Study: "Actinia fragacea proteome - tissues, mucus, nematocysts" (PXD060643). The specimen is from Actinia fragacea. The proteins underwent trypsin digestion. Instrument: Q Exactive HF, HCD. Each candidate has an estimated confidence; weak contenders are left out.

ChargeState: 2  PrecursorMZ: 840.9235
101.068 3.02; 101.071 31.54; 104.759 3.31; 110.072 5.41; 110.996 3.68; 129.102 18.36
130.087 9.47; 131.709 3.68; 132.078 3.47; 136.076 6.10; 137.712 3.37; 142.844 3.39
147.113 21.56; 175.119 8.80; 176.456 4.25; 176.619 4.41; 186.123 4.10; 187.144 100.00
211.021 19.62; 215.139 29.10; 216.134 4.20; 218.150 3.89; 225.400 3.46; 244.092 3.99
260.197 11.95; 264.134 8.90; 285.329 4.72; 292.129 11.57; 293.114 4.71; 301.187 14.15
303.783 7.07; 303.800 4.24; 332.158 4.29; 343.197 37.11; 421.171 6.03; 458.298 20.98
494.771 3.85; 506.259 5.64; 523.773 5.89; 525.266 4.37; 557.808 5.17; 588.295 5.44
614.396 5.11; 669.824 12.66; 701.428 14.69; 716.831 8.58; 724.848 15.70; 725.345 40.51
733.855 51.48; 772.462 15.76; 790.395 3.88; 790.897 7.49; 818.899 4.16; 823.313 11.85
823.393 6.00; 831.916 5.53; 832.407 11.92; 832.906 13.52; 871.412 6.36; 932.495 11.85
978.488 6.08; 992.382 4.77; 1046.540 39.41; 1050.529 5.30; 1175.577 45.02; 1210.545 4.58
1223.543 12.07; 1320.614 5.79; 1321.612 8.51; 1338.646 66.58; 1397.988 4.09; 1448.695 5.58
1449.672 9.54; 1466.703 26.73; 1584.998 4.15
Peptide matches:
1. TIQYENC(cam)ASRPTIK (confidence 99%)
PTMs: carbamidomethylation on C7; Calculated mass: 1679.8301 Da; Mass error: +1.4 ppm; Explained intensity: 78%; Bond coverage: 12 of 13; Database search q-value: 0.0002; From protein: Vitellogenin-1-like isoform X1 (LOC116292966, A0A6P8HU09); Protein positions: 197-210; Order taken from the database: P11-T12
Fragment assignments: 187.144 = a_2, 1338.646 = y_11, 733.855 = y_12++, 1175.577 = y_10, 725.345 = y_12-NH3++, 1046.540 = y_9, 343.197 = b_3, 101.071 = imm. Q, 215.139 = b_2, 1466.703 = y_12, 147.113 = y_1, 458.298 = y_4, 129.102 = y_1-H2O, 772.462 = y_7, 724.848 = y_12-H2O++, 701.428 = y_6, 832.906 = parent-NH3++ iso1, 669.824 = y_11++, 1223.543 = b_10, 260.197 = y_2, 832.407 = parent-NH3++, 932.495 = y_8, 292.129 = int. QY, 1449.672 = y_12-NH3, 130.087 = y_1-NH3, 264.134 = int. QY-CO, 1321.612 = y_11-NH3, 136.076 = imm. Y, 421.171 = int. QYE, 523.773 = y_9++, 506.259 = b_4, 1448.695 = y_12-H2O, 831.916 = parent-H2O++, 588.295 = y_10++, 614.396 = y_5, 293.114 = int. YE, 244.092 = int. EN, 790.395 = y_13++